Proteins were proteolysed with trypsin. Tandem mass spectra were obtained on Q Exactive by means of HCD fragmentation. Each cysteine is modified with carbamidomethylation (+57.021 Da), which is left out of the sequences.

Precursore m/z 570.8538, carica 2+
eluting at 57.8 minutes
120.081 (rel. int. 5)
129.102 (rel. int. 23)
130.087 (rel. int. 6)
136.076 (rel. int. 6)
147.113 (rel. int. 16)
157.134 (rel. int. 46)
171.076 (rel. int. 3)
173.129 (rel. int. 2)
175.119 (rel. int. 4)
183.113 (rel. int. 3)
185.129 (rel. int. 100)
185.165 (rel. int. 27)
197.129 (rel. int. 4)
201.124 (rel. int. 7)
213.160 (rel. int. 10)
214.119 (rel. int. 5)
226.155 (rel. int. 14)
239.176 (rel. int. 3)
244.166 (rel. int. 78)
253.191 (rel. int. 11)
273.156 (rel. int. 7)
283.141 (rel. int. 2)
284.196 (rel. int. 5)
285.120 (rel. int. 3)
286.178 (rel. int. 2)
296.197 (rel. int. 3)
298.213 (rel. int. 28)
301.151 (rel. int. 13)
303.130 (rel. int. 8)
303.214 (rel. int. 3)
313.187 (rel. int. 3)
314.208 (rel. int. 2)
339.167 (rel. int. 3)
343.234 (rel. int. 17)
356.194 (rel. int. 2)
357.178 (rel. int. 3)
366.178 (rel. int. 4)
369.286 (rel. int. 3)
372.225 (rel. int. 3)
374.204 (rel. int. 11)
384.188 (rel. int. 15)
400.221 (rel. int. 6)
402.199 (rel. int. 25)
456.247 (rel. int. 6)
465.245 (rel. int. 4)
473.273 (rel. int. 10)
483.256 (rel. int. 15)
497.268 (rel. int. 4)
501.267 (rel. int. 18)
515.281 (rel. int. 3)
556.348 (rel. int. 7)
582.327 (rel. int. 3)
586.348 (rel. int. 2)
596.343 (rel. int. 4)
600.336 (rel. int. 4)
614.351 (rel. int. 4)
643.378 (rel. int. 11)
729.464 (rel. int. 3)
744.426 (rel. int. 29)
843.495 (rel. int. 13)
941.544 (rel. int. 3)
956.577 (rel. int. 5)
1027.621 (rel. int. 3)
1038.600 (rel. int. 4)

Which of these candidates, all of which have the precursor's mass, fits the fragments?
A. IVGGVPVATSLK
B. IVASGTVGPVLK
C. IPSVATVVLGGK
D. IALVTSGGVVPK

D, sequence IALVTSGGVVPK.

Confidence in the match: high, 99%
Peak annotations: 129.102 is y1-H2O | 130.087 is y1-NH3 | 147.113 is y1 | 157.134 is a2 | 173.129 is int VT-CO | 183.113 is int VT-H2O | 185.129 is b2 | 185.165 is int LV-CO | 197.129 is int VP | 201.124 is int VT | 213.160 is int LV | 214.119 is int GGV | 226.155 is y2-H2O | 244.166 is y2 | 284.196 is int ALV | 296.197 is int VVP | 298.213 is b3 | 301.151 is int SGGV | 303.130 is int TSGG | 313.187 is y7-H2O 2+ | 314.208 is int LVT | 343.234 is y3 | 556.348 is y6 | 643.378 is y7 | 744.426 is y8 | 843.495 is y9 | 956.577 is y10 | 1027.621 is y11